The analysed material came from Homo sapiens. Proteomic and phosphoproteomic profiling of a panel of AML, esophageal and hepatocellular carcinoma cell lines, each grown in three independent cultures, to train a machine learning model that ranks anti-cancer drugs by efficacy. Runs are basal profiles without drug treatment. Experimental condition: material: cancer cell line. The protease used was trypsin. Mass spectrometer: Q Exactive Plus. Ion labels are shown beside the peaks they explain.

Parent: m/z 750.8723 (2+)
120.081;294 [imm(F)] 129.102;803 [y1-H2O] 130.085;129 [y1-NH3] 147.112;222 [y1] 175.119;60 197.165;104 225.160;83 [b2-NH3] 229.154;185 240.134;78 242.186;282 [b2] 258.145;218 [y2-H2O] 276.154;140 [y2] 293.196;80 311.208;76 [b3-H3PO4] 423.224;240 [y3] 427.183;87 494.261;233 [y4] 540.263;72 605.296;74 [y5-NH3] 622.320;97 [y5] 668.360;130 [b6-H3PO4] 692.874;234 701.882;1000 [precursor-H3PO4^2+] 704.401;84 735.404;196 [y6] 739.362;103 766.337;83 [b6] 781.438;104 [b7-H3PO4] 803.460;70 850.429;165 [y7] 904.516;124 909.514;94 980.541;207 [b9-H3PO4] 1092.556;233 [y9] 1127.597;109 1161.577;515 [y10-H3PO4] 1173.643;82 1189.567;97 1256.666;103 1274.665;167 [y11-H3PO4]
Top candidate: KIS[Phospho]LEDIQAFEK, probability 99%
Mods: phosphorylation on S3
Theoretical neutral mass: 1499.7273 Da
Error: +1.8 ppm
Intensity explained: 76%
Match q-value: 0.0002
From protein: DnaJ homolog subfamily C member 9 (DNAJC9, Q8WXX5)
Location: 107-118
Residues the ladder does not order: K1-I2, L4-E5